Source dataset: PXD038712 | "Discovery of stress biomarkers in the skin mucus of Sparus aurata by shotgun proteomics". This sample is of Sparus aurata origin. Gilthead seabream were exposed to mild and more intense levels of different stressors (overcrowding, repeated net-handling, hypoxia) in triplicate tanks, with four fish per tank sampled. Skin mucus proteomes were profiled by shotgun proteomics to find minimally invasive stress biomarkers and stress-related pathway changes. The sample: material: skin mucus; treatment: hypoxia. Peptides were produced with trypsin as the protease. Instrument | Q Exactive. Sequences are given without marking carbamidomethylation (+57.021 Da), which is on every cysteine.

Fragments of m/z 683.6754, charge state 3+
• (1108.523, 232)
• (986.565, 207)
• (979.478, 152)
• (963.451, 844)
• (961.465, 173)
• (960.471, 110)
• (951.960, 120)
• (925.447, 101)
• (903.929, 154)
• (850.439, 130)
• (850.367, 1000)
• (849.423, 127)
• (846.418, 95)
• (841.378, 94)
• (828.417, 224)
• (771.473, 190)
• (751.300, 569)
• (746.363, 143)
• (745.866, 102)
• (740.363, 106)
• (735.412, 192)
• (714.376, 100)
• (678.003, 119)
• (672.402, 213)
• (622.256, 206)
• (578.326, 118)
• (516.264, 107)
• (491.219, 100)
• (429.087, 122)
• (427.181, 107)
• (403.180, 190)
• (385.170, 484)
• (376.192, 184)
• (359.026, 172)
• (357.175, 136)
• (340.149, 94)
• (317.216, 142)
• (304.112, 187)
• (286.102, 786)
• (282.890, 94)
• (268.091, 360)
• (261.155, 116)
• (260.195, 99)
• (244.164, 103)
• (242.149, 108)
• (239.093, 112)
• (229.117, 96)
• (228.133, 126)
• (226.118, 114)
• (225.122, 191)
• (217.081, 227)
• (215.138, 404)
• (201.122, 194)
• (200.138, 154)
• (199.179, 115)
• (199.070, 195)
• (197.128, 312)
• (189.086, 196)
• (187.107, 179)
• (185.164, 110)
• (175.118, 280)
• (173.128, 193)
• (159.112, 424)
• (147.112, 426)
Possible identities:
* KAGTQIDNIEEDFRDGLK, probability 90%
Modified residues: none | Molecular formula: C87H141N25O32 | Precursor error: -6.4 ppm | Taxon: Sparus aurata | Precursor neutral mass: 2048.004 Da
What each peak is:
147.112 → y1
159.112 → y3++
200.138 → b2
260.195 → y2
317.216 → y3
357.175 → internal-QID
678.003 → prec-NH3+++
714.376 → b7
735.412 → y6
828.417 → b8
846.418 → y14++
850.439 → y7
925.447 → y16++
951.960 → b17++
961.465 → y8-H2O
979.478 → y8
1108.523 → y9
Likely interfering peptide: DTSVIVEMDNSR, 2+, precursor 683.32. Ions: y1 175.118, b2 217.081, b3 304.112, y3 376.192, b4 403.180, y4 491.219, b5 516.264, y5 622.256, y6 751.300, y7 850.367, y8 963.451